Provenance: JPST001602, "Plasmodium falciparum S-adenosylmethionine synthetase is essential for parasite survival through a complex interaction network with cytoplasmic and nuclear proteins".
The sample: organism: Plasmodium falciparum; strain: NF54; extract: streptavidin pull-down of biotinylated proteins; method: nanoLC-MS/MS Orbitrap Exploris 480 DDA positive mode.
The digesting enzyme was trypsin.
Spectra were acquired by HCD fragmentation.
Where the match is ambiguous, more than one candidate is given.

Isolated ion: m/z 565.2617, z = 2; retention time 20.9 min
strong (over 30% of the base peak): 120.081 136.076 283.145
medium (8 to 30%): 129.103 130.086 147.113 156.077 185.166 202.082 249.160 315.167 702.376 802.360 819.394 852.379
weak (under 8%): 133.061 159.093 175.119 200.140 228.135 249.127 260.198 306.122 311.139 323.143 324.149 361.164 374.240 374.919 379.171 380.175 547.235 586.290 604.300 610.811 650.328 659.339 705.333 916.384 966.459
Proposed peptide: YFNTDDNLK
Confidence: confident, 99%
Mods: none
Calculated mass: 1128.5088 Da
Error: +0.1 ppm
Explained intensity: 65%
Bond coverage: 7 of 8
Cleavage: one end was not made by the enzyme
Stretches of unproven order: none
Identified fragments: 120.081 immonium F, 129.103 y1-H2O+, 130.086 y1-NH3+, 136.076 immonium Y, 147.113 y1+, 200.140 internal-NL-CO, 228.135 internal-NL, 260.198 y2+, 283.145 a2+, 311.139 b2+, 374.240 y3+, 586.290 y5-H2O+, 604.300 y5+, 705.333 y6+, 802.360 y7-NH3+, 819.394 y7+, 966.459 y8+